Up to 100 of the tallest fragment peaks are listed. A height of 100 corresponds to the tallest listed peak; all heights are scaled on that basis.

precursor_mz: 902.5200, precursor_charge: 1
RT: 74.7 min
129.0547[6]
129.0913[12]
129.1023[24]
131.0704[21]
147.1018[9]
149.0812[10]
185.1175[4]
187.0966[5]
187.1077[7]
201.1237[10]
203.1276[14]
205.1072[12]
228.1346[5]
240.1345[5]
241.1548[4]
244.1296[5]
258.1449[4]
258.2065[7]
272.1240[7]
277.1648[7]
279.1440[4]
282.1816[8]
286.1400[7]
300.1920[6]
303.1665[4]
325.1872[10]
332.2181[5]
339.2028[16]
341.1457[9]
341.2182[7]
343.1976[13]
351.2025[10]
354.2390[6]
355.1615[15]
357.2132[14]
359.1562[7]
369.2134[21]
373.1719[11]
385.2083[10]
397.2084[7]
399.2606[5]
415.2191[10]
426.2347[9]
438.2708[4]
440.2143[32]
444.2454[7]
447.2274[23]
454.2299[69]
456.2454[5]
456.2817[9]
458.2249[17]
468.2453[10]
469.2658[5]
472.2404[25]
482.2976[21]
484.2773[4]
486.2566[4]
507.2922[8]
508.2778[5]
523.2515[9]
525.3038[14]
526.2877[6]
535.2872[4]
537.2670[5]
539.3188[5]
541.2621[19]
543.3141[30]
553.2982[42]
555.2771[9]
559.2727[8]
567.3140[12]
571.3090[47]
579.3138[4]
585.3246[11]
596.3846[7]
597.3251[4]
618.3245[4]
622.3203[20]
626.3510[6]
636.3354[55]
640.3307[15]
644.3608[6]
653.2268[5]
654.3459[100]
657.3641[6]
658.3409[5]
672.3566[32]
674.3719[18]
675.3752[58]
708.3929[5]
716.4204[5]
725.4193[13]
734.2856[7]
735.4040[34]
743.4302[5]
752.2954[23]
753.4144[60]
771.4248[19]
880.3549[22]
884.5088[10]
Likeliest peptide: SVIDGVTVL
ID confidence: high
PTMs: none
Matched intensity: 40%
Source protein: Phosphoacetylglucosamine mutase (PGM3, O95394)
Species: Homo sapiens
Order not fixed by the main ion series: S1-V2
Interpreted peaks:
- 332.2181: y3
- 716.4204: y7
- 187.1077: b2
- 300.1920: b3
- 415.2191: b4
- 472.2404: b5
- 571.3090: b6
- 672.3566: b7
- 771.4248: b8
- 585.3246: y6-H2O
- 397.2084: b4-H2O
- 454.2299: b5-H2O
- 553.2982: b6-H2O
- 654.3459: b7-H2O
- 753.4144: b8-H2O
- 444.2454: a5
- 543.3141: a6
- 644.3608: a7
- 743.4302: a8
- 884.5088: prec-H2O
- 240.1345: internal-GVT-H2O
- 258.1449: internal-GVT
- 272.1240: internal-DGV
- 286.1400: internal-IDG
- 357.2132: internal-GVTV
- 373.1719: internal-DGVT
- 385.2083: internal-VIDG

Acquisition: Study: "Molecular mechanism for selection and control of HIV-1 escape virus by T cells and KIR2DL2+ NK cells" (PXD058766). The study's record names Homo sapiens and Human immunodeficiency virus 1. Experimental condition: strain: CD4.221-C*12:02; material: B lymphoblastoid cells; treatment: HIV-1 NL4-3 PolV472A infection; genotype: virus Pol V472A mutant; time: 3 days post infection; extract: HLA class I peptides (W6/32 immunoprecipitation); fraction: even fraction pool. The samples were not digested with a protease. For these measurements the instrument was Q Exactive HF.